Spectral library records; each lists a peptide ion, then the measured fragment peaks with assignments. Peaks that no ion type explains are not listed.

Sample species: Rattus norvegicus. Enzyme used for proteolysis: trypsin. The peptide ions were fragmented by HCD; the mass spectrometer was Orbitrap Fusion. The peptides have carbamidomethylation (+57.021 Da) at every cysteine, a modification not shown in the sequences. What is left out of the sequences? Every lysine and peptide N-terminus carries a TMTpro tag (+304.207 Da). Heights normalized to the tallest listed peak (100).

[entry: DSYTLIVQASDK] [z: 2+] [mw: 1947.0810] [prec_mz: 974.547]
m/e	relative abundance [%]	Annotation
305.214	46.0	intact tag
420.241	51.4	b1
451.320	100.0	y1
507.273	25.8	b2
566.346	17.4	y2
642.342	14.0	a3
653.379	38.3	y3
670.337	27.8	b3
706.402	11.5	y4-18
724.416	35.9	y4
743.387	5.5	a4
753.373	19.2	b4-18
771.384	53.2	b4
834.464	14.2	y5-18
835.448	14.8	y5-17
852.475	34.1	y5
856.473	14.0	a5
866.458	17.0	b5-18
884.468	92.6	b5
951.542	34.5	y6
969.558	11.3	a6
997.552	77.9	b6
1064.625	12.8	y7
1096.621	31.7	b7
1224.680	21.6	b8
1278.756	11.2	y9
1295.720	9.4	b9
1497.780	8.1	b11
1528.853	6.7	y11
Certainty: 99%

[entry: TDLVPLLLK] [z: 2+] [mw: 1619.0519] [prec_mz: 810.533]
m/e	relative abundance [%]	Annotation
183.149	5.8	int. PL-28
197.129	4.0	int. VP
211.144	8.1	int. PL
305.214	26.2	intact tag
324.228	13.8	int. PLL
406.262	18.3	b1
437.312	4.1	int. PLLL
451.320	82.3	y1
521.289	80.5	b2
550.388	8.3	y7^2+
564.404	34.4	y2
606.378	13.1	a3
634.373	85.6	b3
677.488	25.2	y3
705.446	19.1	a4
715.431	3.8	b4-18
733.441	99.5	b4
790.573	6.3	y4
830.496	3.6	b5
887.625	100.0	y5
943.578	13.2	b6
986.695	7.5	y6
1056.661	7.1	b7
1099.777	5.7	y7
Certainty: 99%